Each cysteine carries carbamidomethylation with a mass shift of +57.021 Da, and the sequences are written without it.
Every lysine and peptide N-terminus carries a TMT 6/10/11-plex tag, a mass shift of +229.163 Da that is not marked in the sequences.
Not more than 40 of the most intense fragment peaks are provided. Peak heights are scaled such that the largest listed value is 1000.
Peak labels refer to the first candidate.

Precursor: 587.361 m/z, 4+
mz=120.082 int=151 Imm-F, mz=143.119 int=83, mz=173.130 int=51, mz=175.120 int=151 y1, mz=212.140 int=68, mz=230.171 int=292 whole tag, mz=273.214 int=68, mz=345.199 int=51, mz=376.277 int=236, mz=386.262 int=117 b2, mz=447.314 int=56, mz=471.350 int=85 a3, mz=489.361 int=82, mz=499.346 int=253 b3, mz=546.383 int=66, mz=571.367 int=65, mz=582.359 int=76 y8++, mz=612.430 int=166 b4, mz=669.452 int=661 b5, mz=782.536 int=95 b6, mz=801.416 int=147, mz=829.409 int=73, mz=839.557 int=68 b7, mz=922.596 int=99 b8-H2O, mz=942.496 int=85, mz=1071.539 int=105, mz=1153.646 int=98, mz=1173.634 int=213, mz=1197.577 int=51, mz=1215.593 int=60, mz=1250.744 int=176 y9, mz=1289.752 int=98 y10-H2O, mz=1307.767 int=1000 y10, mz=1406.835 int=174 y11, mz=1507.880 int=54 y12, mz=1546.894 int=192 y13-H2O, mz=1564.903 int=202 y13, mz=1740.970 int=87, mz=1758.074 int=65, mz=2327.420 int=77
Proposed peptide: VGLLGIGTVGSGTFNVLKR
Probability: 0.99
Formula: C101[13C]8H186N26[15N]2O28; Cleavages seen: 11 of 18; Source protein: Homoserine dehydrogenase (thrA, Q0K9F8); Location: 6-24; Taxon: Cupriavidus necator; Residues whose order the peaks leave open: V1-G2, G12-K18

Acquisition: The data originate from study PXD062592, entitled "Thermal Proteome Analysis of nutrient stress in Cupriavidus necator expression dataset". Species sampled: Cupriavidus necator H16. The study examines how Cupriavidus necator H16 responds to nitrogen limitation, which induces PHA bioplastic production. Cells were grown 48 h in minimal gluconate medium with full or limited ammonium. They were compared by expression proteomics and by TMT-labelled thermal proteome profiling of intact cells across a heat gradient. Cells lysed in urea or heated over a 30–100 °C gradient then lysed; tryptic digestion, TMT-10plex labelling for thermal profiling; nano-LC C18, 300 min gradient; Q Exactive positive mode, top-12 DDA HCD; MaxQuant search. Sample details: strain: H16; material: cells. Proteins were proteolysed with trypsin. Data were collected on Q Exactive. Where isotope peaks gave a fragment's charge, it was converted to its singly charged m/z.